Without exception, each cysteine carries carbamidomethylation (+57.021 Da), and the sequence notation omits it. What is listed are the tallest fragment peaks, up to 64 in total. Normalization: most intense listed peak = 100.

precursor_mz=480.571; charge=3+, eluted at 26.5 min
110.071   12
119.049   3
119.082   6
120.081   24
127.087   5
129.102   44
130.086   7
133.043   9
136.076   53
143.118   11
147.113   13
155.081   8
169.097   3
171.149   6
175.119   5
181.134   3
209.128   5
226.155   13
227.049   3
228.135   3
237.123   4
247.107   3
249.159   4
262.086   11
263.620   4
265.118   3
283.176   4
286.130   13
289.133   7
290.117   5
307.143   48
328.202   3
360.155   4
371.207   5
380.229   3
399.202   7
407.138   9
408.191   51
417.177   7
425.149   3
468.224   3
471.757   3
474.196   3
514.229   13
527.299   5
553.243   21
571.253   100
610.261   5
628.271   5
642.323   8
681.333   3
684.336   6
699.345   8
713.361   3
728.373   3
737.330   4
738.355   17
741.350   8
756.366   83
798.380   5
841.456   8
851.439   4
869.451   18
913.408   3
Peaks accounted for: y(4) 571.253 | b(8) 756.366 | imm. Y 136.076 | y(3) 408.191 | y(2) 307.143 | y(1)-H2O 129.102 | imm. F 120.081 | y(4)-H2O 553.243 | b(9) 869.451 | b(8)-H2O 738.355 | internal PGPFD 514.229 | b(2) 226.155 | y(4)^2+ 286.130 | y(1) 147.113 | internal TC 262.086 | imm. C(cam) 133.043 | internal YTC-H2O 407.138 | a(9) 841.456 | internal PG 155.081 | b(7) 699.345 | b(6) 642.323 | y(1)-NH3 130.086 | internal PGPF 399.202 | y(2)-H2O 289.133 | internal GPFD 417.177 | y(5) 684.336 | b(2)-NH3 209.128 | y(7) 798.380 | b(5) 527.299 | y(2)-NH3 290.117 | internal PG-CO 127.087 | internal PFD 360.155 | b(9)-H2O 851.439 | b(3) 283.176 | internal YT-CO 237.123 | internal YTC 425.149 | internal GGI 228.135 | internal PFDGG 474.196 | b(7)-H2O 681.333 | y(8) 913.408 | internal YT 265.118 | b(4) 380.229 | internal YT-H2O 247.107 | a(8) 728.373
Assignment: KPGPFDGGIYTCK
How sure: very high
Modified residues: only the fixed ones | Matched intensity: 88% | Bonds covered: 11 of 12 | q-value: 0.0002 | Organism: Homo sapiens | Neutral mass: 1438.691 Da

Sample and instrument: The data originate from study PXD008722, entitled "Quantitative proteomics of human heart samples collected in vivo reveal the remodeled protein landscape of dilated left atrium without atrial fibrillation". Taxonomy: Homo sapiens. Experimental condition: material: right atrium biopsy; clinical group: mitral valve regurgitation; fraction: 6. Peptides were generated by digestion with trypsin. Spectra were acquired by HCD fragmentation; the instrument was Q Exactive.